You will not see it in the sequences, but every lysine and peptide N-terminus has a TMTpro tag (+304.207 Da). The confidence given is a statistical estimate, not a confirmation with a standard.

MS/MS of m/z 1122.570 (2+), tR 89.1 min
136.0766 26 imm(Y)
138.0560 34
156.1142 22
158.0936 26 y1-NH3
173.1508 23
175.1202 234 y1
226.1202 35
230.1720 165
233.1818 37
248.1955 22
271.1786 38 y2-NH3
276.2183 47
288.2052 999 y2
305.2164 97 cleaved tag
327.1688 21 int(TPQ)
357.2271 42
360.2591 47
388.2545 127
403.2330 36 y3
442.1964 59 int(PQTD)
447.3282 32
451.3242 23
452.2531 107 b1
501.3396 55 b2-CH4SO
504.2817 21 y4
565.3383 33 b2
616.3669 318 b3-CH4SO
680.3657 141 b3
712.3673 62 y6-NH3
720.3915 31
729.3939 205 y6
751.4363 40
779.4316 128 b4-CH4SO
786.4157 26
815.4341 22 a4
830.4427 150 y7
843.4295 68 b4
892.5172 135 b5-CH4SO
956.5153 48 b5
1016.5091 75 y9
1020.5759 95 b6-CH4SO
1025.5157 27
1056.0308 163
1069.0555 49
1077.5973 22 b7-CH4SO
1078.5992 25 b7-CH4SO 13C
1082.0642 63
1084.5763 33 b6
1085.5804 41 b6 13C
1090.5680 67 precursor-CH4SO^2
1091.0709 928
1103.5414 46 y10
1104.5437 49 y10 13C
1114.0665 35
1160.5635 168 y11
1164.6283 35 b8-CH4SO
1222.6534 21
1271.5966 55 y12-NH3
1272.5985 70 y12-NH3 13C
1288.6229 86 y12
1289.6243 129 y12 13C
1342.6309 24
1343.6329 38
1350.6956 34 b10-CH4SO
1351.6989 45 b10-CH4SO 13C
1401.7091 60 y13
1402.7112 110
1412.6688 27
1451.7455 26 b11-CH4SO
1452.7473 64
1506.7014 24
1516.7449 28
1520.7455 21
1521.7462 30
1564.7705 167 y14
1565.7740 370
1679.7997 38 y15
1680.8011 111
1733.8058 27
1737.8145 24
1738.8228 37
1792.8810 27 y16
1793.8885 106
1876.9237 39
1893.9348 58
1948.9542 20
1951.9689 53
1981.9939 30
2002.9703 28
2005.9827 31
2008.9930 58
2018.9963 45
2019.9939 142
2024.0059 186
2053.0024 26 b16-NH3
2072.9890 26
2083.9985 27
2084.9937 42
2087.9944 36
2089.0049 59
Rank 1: M(+15.99)LDYLQGSGETPQTDIR (0.99)
Monoisotopic mass: 2243.1065 Da | Matched intensity: 53% | Bonds covered: 14 of 16 | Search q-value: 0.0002 | Protein's organism: Mus musculus | Residues whose order the peaks leave open: G9-E10, P12-Q13

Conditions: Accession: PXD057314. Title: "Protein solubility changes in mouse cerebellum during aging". organism=Mus musculus. Recorded for this sample: run type: fraction series; material: cerebellum; fraction: 54. The enzyme used for digestion was trypsin. These are HCD spectra acquired on Orbitrap Exploris 480.